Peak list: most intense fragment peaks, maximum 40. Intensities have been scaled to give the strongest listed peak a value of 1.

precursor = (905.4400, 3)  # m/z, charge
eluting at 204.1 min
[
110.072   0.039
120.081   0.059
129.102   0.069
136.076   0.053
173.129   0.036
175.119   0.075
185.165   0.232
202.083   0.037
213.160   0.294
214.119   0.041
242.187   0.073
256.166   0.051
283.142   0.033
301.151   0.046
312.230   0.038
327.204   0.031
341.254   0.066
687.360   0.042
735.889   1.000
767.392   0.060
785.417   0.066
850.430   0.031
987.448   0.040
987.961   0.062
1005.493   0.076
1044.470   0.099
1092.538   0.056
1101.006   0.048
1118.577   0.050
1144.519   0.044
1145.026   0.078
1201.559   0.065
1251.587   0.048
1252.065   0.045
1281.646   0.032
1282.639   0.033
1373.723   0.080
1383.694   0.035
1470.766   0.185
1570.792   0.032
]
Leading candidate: VLVNSLNC(cam)DQSTTYLTHC(cam)FATLR at M+1
How sure: 85%
Competing matches: VLVN(deam)SLNC(cam)DQSTTYLTHC(cam)FATLR (prob. 5%)
Calculated mass: 2712.3000 Da
Matched intensity: 43%
Source protein: Dedicator of cytokinesis protein 8 (DOCK8, Q8NF50)
Protein's organism: Homo sapiens
Observed mass: 2713.298 Da (M+1 peak)
Order not fixed by the main ion series: V1-L2, C8-Q10, S11-T13, T16-H17, C18-L22
Assigned peaks under the best match: 110.072 = imm. H, 120.081 = imm. F, 136.076 = imm. Y, 175.119 = y1, 185.165 = a2, 213.160 = b2, 283.142 = internal VNS-H2O, 301.151 = internal VNS, 312.230 = b3, 327.204 = internal LVN, 767.392 = y6, 987.448 = y16 2+, 1005.493 = y8, 1044.470 = y17 2+, 1101.006 = y18 2+, 1118.577 = y9, 1144.519 = y19 2+, 1145.026 = y19 2+ isotope, 1201.559 = y20 2+, 1281.646 = y10, 1282.639 = y10 isotope, 1570.792 = y13

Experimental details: The sample derives from Homo sapiens. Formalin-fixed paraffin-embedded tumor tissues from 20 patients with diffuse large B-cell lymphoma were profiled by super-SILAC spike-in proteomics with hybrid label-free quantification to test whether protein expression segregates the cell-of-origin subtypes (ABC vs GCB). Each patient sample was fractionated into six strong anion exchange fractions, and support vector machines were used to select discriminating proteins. The sample: material: formalin-fixed paraffin-embedded tumor tissue; clinical group: diffuse large B-cell lymphoma; mixed: patient tumor and super-SILAC cell line standard; extract: tryptic peptides, strong anion exchange fractionation. Digestion was done with trypsin. The method of fragmentation was HCD.